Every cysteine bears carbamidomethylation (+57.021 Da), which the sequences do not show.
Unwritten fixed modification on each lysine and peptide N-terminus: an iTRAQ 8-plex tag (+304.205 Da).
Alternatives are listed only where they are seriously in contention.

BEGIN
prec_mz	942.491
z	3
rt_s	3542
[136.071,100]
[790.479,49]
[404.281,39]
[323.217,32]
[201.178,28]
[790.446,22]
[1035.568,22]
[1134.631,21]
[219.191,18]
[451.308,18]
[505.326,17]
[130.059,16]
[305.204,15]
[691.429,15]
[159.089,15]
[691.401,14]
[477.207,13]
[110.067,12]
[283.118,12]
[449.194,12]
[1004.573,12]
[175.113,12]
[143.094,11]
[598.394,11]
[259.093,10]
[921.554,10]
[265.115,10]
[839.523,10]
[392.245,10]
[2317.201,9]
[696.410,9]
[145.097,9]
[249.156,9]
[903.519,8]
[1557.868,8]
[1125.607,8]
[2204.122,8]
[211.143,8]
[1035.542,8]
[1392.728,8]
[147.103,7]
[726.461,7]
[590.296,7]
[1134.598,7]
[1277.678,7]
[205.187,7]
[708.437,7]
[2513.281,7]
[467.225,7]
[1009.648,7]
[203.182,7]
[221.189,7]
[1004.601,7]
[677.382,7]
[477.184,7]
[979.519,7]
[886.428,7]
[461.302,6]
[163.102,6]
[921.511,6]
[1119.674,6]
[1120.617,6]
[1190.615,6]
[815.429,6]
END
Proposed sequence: SIWVMNVVSIDSADTLPIIYER (0.99)
Theoretical neutral mass: 2824.4988 Da; Explained intensity: 24%; Bonds covered: 13 of 21; Protein's organism: Arachis hypogaea; Precursor neutral mass: 2824.451 Da; Order not fixed by the main ion series: V8-I10, S12-D14, P17-I19, Y20-R22
What each peak is:
* 392.245 = b1
* 467.225 = y3
* 505.326 = b2
* 691.401 = b3
* 790.446 = y6
* 790.479 = b4
* 903.519 = y7
* 921.511 = b5
* 1004.573 = y8
* 1035.568 = b6
* 1134.631 = b7
* 1277.678 = y11
* 1392.728 = y12

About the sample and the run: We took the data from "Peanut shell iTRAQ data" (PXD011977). The sample material stems from Arachis hypogaea. iTRAQ-labelled peptides pooled, fractionated by high-pH (pH 9.8) reversed-phase HPLC on a Prominence system, fractions analysed on a TripleTOF 5600. The proteins underwent trypsin digestion. The spectra were recorded on TripleTOF 5600.